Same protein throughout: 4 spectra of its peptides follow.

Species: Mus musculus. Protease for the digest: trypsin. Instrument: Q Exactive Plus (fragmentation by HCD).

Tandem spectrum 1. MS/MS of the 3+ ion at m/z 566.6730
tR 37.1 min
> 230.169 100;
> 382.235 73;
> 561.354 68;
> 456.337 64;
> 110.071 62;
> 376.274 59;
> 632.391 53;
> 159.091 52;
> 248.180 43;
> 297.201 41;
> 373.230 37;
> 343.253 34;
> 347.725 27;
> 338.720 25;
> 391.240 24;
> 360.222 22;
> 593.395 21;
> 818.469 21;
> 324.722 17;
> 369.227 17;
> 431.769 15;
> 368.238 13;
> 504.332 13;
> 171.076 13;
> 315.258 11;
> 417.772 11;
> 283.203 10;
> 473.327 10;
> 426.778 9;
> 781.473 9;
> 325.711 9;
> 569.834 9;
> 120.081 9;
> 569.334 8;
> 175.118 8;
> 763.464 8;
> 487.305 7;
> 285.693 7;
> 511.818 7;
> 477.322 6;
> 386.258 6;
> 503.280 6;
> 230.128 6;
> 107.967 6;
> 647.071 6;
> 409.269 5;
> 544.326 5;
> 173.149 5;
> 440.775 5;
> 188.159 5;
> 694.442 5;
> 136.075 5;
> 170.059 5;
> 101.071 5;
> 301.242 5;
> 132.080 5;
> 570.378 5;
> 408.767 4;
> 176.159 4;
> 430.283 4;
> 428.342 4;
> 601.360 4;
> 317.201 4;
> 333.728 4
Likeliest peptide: (tmt)-IIHTSVWAGQK(tmt) (prob. 0.99)
Peak identities:
* 230.169 = tag ion
* 382.235 = b5-H2O++
* 561.354 = y3+
* 456.337 = b2+
* 110.071 = imm. H
* 376.274 = y1+
* 632.391 = y4+
* 159.091 = imm. W
* 297.201 = b3++
* 343.253 = b1+
* 347.725 = b4++
* 338.720 = b4-H2O++
* 391.240 = b5++
* 593.395 = b3+
* 818.469 = y5+
* 431.769 = b6-H2O++
* 504.332 = y2+
* 315.258 = a1+
* 781.473 = b5+
* 569.834 = b8++ iso1
* 569.334 = b8++
* 763.464 = b5-H2O+
* 487.305 = y2-NH3+
* 544.326 = y3-NH3+
* 440.775 = b6++
* 694.442 = b4+
* 101.071 = imm. Q
* 428.342 = a2+

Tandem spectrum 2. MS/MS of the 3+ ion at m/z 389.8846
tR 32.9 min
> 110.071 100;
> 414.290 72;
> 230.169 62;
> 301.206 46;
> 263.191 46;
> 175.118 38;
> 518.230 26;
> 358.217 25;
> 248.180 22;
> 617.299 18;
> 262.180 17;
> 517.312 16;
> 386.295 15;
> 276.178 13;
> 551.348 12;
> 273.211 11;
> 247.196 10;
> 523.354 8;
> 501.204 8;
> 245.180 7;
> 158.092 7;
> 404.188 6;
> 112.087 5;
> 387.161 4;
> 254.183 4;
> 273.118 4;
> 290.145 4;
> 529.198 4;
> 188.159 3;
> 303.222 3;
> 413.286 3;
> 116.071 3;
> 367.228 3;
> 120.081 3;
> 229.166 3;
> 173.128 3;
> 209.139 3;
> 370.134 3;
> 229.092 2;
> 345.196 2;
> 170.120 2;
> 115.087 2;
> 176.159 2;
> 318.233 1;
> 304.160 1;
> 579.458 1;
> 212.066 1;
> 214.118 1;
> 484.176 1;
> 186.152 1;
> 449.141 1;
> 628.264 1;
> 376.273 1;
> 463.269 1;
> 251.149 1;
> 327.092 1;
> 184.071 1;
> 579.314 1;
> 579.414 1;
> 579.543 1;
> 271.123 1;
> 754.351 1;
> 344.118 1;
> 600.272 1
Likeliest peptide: (tmt)-ALHVNNDR (prob. 0.99)
Peak identities:
* 110.071 = imm. H
* 414.290 = b2+
* 230.169 = tag ion
* 301.206 = b1+
* 175.118 = y1+
* 518.230 = y4+
* 617.299 = y5+
* 386.295 = a2+
* 276.178 = b3++
* 551.348 = b3+
* 273.211 = a1+
* 523.354 = a3+
* 501.204 = y4-NH3+
* 158.092 = y1-NH3+
* 404.188 = y3+
* 112.087 = imm. R-NH3
* 387.161 = y3-NH3+
* 273.118 = y2-NH3+
* 290.145 = y2+
* 229.092 = int(NN)
* 214.118 = int(VN)
* 251.149 = int(LH)
* 754.351 = y6+
* 344.118 = int(NND)
* 600.272 = y5-NH3+

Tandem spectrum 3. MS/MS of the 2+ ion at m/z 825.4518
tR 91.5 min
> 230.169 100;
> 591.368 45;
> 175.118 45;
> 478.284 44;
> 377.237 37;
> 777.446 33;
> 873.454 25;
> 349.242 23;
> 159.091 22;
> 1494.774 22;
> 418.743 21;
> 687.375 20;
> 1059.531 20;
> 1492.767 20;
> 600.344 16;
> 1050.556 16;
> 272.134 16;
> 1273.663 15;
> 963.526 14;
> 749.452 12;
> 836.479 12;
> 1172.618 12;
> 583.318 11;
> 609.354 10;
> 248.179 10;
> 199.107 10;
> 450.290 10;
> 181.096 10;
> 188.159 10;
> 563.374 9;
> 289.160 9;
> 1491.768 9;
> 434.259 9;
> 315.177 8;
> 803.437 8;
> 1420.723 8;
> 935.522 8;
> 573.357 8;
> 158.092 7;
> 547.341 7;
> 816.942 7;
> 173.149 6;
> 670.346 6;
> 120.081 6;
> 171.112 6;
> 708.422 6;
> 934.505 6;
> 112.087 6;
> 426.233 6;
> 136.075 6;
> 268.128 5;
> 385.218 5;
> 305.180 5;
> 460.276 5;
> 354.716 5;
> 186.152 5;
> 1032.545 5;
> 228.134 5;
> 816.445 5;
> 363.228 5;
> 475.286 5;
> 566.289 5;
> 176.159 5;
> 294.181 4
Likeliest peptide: (tmt)-FTLWWSPTINR (prob. 0.99)
Peak identities:
* 230.169 = tag ion
* 591.368 = b3+
* 175.118 = y1+
* 478.284 = b2+
* 377.237 = b1+
* 777.446 = b4+
* 873.454 = y7+
* 349.242 = a1+
* 159.091 = imm. W
* 687.375 = y6+
* 1059.531 = y8+
* 600.344 = y5+
* 1050.556 = b6+
* 272.134 = y2-NH3+
* 1273.663 = y10+
* 963.526 = b5+
* 749.452 = a4+
* 1172.618 = y9+
* 583.318 = y5-NH3+
* 199.107 = int(PT)
* 450.290 = a2+
* 181.096 = int(PT-H2O)
* 563.374 = a3+
* 289.160 = y2+
* 573.357 = b3-H2O+
* 158.092 = y1-NH3+
* 816.942 = precursor-NH3++
* 670.346 = y6-NH3+
* 120.081 = imm. F
* 171.112 = int(PT-CO)
* 112.087 = imm. R-NH3
* 426.233 = int(PTIN)
* 385.218 = y3-NH3+
* 460.276 = b2-H2O+
* 1032.545 = b6-H2O+
* 228.134 = int(IN)
* 816.445 = precursor-H2O++

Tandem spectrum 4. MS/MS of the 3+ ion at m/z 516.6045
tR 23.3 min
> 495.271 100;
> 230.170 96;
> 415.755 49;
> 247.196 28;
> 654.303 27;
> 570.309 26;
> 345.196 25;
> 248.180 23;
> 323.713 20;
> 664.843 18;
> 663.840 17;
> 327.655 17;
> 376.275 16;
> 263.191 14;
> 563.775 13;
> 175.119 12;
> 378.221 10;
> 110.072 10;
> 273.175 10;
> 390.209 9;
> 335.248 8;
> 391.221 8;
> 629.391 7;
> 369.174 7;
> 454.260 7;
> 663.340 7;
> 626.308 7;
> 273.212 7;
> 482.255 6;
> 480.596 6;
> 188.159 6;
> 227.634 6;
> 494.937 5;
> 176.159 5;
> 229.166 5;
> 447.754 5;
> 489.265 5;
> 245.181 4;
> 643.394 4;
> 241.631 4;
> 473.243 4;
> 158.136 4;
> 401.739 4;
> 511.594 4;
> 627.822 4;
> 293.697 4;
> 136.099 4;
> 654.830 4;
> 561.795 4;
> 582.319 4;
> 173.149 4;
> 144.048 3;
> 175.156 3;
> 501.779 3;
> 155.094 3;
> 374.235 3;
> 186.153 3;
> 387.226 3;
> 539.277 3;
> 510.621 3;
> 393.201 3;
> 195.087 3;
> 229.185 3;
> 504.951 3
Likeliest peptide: (tmt)-DHGDM(ox)TNRK(tmt) (prob. 0.99)
Peak identities:
* 495.271 = precursor-CH4SO+++
* 230.170 = tag ion
* 415.755 = y5-CH4SO++
* 654.303 = b4+
* 345.196 = b1+
* 323.713 = y3++
* 327.655 = b4++
* 376.275 = y1+
* 110.072 = imm. H
* 629.391 = y3-NH3+
* 454.260 = a2+
* 626.308 = a4+
* 482.255 = b2+
* 447.754 = y5++
* 241.631 = b2++
* 374.235 = y4++
* 539.277 = b3+

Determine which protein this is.
Pre-mRNA-processing-splicing factor 8 (Prpf8, Q99PV0).